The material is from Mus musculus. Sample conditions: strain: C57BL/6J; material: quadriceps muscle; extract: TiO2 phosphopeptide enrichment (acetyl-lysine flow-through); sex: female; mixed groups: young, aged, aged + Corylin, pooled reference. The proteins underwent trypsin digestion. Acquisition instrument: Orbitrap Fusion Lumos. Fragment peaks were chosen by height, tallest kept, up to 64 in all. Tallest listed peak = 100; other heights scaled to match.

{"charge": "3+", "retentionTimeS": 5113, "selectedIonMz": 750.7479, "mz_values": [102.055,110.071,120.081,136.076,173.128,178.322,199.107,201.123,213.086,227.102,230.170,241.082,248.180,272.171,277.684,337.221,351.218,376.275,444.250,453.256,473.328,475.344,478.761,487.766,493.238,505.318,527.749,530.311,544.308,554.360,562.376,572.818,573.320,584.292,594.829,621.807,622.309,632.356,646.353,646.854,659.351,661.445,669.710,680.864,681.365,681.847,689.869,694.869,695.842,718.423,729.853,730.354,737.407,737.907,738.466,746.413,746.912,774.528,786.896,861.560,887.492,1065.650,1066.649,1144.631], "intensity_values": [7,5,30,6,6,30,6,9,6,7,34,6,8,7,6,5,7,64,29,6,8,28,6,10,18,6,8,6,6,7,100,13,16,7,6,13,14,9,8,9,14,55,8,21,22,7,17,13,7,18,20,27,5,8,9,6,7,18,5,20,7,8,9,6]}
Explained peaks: y1 (376.275) | y2 (475.344) | y3 (562.376) | y4 (661.445) | y5 (774.528) | y6 (861.560) | y8 (1065.650) | b6^2+ (493.238) | b9^2+ (621.807) | b3-H3PO4 (554.360) | b3-H3PO4^2+ (277.684) | b4-H3PO4^2+ (351.218) | b6-H3PO4 (887.492) | b6-H3PO4^2+ (444.250) | b7-H3PO4^2+ (487.766) | b7-H2O^2+ (527.749) | b8-H3PO4^2+ (544.308) | b8-H2O^2+ (584.292) | b9-H3PO4 (1144.631) | b9-H3PO4^2+ (572.818) | b10-H3PO4^2+ (646.353) | b11-H3PO4^2+ (689.869) | b11-H2O^2+ (729.853) | b12-H3PO4^2+ (746.413) | int(SL-CO) (173.128) | int(SL) (201.123) | F immonium (120.081) | cleaved tag (230.170) | b9-H3PO4^2+ isotope (573.320) | b9^2+ isotope (622.309) | b10-H3PO4^2+ isotope (646.854) | b11-H2O^2+ isotope (730.354) | b12-H3PO4^2+ isotope (746.912) | y8 isotope (1066.649)
Leading candidate: (tmt)-RVS(ph)FADSLGFSLVSVK(tmt)
ID confidence: confident
Runners-up: none in contention
Modifications: a TMT 6/10/11-plex tag on the N-terminus, phosphorylation on S3 and a TMT 6/10/11-plex tag on K16
Molecular formula: C94[13C]8H167N22[15N]2O30P
Calculated monoisotopic mass: 2249.2227 Da
Precursor mass error: -0.4 ppm
Intensity explained: 70%
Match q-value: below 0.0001
From protein: Protein phosphatase 1 regulatory subunit 3A (Ppp1r3a, Q99MR9)
Residues: 65-80
Organism: Mus musculus
Neutral mass: 2249.222 Da
Order not fixed by the main ion series: R1-D6, S7-L8